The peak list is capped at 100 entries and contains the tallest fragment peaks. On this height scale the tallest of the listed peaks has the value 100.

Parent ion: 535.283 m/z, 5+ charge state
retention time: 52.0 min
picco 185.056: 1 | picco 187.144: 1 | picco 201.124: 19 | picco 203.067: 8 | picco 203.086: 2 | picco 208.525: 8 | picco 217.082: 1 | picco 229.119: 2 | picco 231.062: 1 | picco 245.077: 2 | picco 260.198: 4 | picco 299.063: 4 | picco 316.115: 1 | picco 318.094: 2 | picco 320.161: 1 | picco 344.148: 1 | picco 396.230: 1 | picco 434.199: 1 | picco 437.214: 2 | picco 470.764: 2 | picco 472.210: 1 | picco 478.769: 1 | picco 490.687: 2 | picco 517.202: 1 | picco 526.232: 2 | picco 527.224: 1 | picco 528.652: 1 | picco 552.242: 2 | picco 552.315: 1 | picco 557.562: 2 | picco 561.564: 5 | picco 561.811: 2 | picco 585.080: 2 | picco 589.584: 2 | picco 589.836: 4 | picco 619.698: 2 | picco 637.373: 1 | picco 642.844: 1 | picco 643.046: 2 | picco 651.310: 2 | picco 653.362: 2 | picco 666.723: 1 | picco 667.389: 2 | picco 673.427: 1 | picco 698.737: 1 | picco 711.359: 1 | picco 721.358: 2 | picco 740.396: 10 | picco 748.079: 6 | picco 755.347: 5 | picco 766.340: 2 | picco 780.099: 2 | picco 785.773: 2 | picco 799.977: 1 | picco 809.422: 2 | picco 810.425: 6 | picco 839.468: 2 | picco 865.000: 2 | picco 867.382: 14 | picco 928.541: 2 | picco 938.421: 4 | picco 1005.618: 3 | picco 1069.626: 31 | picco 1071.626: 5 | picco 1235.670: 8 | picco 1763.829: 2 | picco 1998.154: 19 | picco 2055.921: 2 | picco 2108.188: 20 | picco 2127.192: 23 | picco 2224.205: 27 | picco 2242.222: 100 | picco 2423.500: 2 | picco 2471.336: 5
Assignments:
ion	m/z
b2-H2O	185.06
internal DL-CO	201.12
b2	203.07
internal DE-CO	217.08
internal DL	229.12
internal DD	231.06
internal DE	245.08
y2	260.20
internal DEA	316.12
b3	318.09
internal DDL	344.15
y16^3	643.05
y17^3	666.72
y6	673.43
y19^3	748.08
y20^3	785.77
y13^2	799.98
y15^2	928.54
y21^2	1235.67
y17	1998.15
y18	2127.19
y19-H2O	2224.21
y19	2242.22
Top candidate: SDDLDEAAKEFQEKHKKEVGKLK
Confidence: fairly confident, 90%
Elemental formula: C116H190N32O40
Intensity explained: 56%
Cleavages seen: 10 of 22
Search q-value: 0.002
Source protein: RNA cytidine acetyltransferase (NAT10, Q9H0A0)
Position in protein: 934-956
Organism: Homo sapiens
Precursor neutral mass: 2671.379 Da
Residues the ladder does not order: S1-D2, K9-E10, F11-K17, E18-K21, L22-K23

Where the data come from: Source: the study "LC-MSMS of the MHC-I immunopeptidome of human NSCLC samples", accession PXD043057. Origin (species): Homo sapiens. Sample details: material: lung tumor tissue; clinical group: non-small cell lung carcinoma; extract: MHC class I immunoprecipitation (W6/32), eluted peptides. The spectra come from peptides that were not subjected to protease digestion. Instrument | orbitrap.